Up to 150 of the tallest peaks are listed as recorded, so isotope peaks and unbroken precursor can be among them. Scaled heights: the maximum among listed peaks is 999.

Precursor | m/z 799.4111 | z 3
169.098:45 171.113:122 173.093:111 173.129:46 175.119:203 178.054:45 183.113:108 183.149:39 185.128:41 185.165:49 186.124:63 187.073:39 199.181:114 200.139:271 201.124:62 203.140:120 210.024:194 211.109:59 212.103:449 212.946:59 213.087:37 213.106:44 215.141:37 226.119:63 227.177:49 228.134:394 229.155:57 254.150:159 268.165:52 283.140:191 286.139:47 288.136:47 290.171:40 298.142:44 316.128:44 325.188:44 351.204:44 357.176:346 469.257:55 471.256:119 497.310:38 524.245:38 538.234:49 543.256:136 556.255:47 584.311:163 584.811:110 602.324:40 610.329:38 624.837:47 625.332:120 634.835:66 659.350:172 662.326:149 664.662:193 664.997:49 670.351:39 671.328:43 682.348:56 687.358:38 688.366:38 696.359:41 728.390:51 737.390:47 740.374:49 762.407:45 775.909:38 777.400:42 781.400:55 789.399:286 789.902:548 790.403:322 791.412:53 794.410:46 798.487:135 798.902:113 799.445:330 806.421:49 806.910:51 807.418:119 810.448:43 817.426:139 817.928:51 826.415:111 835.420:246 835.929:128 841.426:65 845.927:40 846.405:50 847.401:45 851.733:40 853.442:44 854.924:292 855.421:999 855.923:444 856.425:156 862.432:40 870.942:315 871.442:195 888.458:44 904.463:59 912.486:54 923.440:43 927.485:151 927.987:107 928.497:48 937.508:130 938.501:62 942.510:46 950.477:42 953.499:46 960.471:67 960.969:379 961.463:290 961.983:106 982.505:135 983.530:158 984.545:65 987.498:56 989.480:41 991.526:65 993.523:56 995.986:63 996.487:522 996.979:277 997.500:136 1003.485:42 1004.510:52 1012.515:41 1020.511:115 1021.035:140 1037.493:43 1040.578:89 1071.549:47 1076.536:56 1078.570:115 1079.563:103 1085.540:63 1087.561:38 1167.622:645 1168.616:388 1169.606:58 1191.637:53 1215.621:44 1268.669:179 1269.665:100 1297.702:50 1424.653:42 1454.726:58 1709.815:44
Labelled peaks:
| m/z | ion |
|---|---|
| 175.119 | y1 +R |
| 524.245 | y4 +AYD |
| 671.328 | y5 +F |
| 912.486 | y7 +LK |
| 983.530 | y8 +A |
| 1167.622 | y10 +PS |
| 584.311 | y10^2+ |
| 1268.669 | y11 +T |
| 634.835 | y11^2+ |
| 1454.726 | y12 +W |
| 806.910 | y14^2+ +GT |
| 835.420 | y15^2+ +G |
| 870.942 | y16^2+ +A |
| 927.485 | y17^2+ +I |
| 1020.511 | y18^2+ +W |
| 228.134 | b2 +NL |
| 357.176 | b3 +E |
| 543.256 | b4 +W |
| 841.426 | b8 |
| 781.400 | y6-H2O |
| 826.415 | y15-H2O^2+ |
| 862.432 | y16-NH3^2+ |
| 1076.536 | y19-NH3^2+ |
| 211.109 | b2-NH3 |
| 854.924 | b16-NH3^2+ |
| 200.139 | a2 |
| 286.139 | TPS internal |
| 497.310 | PSALK internal |
| 584.811 | y10^2+ isotope |
| 835.929 | y15^2+ isotope |
| 871.442 | y16^2+ isotope |
| 927.987 | y17^2+ isotope |
| 928.497 | y17^2+ 2nd isotope |
| 1168.616 | y10 isotope |
| 1269.665 | y11 isotope |
Hits:
1) NLEWIAGGTWTPSALKFAYDR	highly likely
Mods: none; Molecular formula: C112H162N28O31; Error: +6.4 ppm; Share of listed intensity explained: 31%; Backbone bonds with an ion: 15 of 20; Protein's organism: Homo sapiens; Residues whose order the peaks leave open: N1-L2, P12-S13, L15-K16, A18-D20

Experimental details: The material is from Homo sapiens. Experimental condition: material: lung tissue; clinical group: adjacent non-malignant lung tissue; method: nanoLC-MS/MS, Q Exactive Plus, data-dependent, label-free. The peptides result from digestion with trypsin. MS2 fragmentation method: HCD.